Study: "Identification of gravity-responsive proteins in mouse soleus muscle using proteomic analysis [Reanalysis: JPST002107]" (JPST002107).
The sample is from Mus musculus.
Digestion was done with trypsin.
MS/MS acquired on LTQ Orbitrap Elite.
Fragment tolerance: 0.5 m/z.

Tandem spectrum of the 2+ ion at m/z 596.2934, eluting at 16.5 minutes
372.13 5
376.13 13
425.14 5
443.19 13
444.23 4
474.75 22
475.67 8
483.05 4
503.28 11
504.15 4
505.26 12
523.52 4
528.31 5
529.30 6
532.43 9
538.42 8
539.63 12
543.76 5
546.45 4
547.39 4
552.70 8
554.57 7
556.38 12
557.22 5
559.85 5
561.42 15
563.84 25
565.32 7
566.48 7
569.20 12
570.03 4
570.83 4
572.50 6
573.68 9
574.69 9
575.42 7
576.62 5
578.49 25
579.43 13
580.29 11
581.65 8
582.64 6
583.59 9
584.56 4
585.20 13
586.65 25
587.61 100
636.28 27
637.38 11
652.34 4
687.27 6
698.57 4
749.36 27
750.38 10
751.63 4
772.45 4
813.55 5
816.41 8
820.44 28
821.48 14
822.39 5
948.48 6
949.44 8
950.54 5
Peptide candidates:
1) [Carbamidomethyl]-ADKAIMEGSGR - leaning, 70%
2) AD[Carbamidomethyl]KAIMEGSGR - doubtful, 10%
Protein match: Myosin-binding protein C, slow-type (Mybpc1, A0A571BEN1) | Location: 549-559 | Organism: Mus musculus | Precursor neutral mass: 1190.572 Da
Peak assignments (first sequence): 372.13 = b3+ | 376.13 = y4+ | 425.14 = b4-H2O+ | 443.19 = b4+ | 444.23 = b4+ iso1 | 474.75 = y9++ | 505.26 = y5+ | 528.31 = a5+ | 532.43 = y10++ | 556.38 = b5+ | 557.22 = b5+ iso1 | 587.61 = precursor-H2O++ | 636.28 = y6+ | 637.38 = y6+ iso1 | 687.27 = b6+ | 749.36 = y7+ | 750.38 = y7+ iso1 | 816.41 = b7+ | 820.44 = y8+ | 821.48 = y8+ iso1 | 948.48 = y9+